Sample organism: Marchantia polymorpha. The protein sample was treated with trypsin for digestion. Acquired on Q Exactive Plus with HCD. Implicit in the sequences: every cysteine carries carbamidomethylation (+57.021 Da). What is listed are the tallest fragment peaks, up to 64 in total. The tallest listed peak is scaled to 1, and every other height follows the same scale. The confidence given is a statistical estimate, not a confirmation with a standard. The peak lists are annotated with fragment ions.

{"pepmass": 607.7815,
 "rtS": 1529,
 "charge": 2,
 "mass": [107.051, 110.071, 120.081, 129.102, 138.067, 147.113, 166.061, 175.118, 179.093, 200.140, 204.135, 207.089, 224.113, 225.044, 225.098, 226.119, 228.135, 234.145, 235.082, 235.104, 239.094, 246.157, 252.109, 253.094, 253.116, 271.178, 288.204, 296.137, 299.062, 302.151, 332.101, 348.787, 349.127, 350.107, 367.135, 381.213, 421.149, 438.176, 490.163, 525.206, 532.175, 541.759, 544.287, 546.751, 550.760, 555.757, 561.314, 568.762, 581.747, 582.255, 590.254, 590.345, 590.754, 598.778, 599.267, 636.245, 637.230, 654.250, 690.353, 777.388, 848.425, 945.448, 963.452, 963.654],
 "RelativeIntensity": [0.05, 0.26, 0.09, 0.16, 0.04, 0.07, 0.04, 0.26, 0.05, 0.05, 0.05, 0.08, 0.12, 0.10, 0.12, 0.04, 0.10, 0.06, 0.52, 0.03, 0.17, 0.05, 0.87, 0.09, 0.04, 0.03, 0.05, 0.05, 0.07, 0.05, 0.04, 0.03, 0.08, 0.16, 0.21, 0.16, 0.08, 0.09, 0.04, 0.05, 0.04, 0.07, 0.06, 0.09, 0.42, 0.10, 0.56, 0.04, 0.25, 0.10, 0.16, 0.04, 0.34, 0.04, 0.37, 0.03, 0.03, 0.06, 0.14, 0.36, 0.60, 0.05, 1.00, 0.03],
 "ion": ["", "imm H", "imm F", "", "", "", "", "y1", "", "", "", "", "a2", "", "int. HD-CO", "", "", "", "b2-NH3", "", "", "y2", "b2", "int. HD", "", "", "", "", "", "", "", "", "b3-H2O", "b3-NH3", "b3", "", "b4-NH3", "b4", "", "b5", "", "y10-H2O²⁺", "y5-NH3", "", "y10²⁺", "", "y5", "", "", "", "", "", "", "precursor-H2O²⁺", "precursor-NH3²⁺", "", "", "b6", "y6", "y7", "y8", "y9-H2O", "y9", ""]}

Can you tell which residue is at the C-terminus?
Arginine [R].

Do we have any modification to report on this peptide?
The answer is no.

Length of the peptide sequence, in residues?
A total of 11 residues.

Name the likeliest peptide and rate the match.
NHDASEPAFAR, near certain

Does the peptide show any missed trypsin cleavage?
Count: 0.